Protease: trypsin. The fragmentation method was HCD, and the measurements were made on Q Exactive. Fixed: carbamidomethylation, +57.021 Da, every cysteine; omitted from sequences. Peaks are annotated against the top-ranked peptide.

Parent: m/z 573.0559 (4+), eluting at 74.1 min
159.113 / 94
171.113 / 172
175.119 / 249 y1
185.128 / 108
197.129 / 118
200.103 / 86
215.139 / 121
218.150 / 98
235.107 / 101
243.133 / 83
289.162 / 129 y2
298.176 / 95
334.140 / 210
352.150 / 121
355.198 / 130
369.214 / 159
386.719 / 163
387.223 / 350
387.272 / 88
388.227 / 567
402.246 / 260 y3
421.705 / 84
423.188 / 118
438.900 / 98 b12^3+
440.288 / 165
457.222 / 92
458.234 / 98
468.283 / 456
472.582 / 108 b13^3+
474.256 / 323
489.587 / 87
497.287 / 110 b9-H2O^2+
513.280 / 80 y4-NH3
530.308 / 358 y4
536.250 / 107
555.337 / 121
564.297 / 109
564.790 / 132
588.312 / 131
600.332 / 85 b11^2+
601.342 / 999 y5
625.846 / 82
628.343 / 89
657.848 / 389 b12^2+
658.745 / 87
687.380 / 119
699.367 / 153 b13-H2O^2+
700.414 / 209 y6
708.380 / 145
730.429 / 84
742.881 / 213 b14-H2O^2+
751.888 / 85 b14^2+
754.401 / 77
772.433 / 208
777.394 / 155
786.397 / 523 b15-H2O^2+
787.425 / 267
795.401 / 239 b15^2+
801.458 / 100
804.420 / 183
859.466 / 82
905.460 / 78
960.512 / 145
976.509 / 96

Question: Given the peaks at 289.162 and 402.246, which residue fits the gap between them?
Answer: The separation is 113.084, consistent with leucine or isoleucine (L/I) at residue mass 113.084.

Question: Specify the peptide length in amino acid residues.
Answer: 21 residues long.

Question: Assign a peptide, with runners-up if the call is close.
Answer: RKPGKPM(ox)LSSTDTSSVAQLNR, 0.98